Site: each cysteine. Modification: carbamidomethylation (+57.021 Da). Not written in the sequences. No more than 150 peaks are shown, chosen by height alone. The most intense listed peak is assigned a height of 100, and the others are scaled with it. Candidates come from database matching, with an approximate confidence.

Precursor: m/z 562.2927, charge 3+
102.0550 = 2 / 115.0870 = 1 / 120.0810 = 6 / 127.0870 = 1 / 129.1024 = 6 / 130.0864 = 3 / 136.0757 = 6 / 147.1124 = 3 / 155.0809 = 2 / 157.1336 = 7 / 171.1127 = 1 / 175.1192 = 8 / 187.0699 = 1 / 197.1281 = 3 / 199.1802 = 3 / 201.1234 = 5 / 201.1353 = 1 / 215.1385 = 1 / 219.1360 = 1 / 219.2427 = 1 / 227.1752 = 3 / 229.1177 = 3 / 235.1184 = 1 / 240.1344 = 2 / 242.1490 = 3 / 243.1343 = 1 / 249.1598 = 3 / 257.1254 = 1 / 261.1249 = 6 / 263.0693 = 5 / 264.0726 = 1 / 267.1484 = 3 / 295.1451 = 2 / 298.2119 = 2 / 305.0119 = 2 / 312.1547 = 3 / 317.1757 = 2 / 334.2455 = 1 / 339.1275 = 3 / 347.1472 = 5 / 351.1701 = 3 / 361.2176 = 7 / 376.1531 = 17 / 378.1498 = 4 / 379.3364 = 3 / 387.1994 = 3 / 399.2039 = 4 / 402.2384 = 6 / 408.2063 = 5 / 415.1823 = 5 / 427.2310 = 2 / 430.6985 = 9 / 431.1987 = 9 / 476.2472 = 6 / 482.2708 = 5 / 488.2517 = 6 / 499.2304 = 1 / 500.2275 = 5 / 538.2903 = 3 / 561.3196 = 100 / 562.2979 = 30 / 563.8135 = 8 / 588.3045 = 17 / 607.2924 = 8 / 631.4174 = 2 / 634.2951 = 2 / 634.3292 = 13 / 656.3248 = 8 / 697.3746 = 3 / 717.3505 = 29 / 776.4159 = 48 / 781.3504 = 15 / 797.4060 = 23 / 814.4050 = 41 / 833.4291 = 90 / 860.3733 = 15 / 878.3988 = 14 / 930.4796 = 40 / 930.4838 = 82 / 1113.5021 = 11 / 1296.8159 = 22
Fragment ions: {"175.1192": "y1 +R", "776.4159": "y7", "833.4291": "y8 +G", "930.4838": "y9 +P", "242.1490": "b3 +AAV", "656.3248": "b7", "115.0870": "a2", "562.2979": "precursor 3+", "415.1823": "VEEG internal", "488.2517": "CTLL internal", "102.0550": "E immonium"}
Peptide: AAVEEGVVPGGGCTLLR (0.90)
Error: -3.0 ppm; Explained intensity: 34%; Cleavages seen: 6 of 16; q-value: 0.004; Observed mass: 1683.856 Da

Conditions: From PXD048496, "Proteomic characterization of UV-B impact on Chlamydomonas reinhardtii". The sample was obtained from Chlamydomonas reinhardtii. Sample conditions: material: cells, membrane-enriched pellet; treatment: UV-B; time: 16 h; medium: High Salt Medium. Protein digestion was performed with trypsin. Spectra from Q Exactive HF.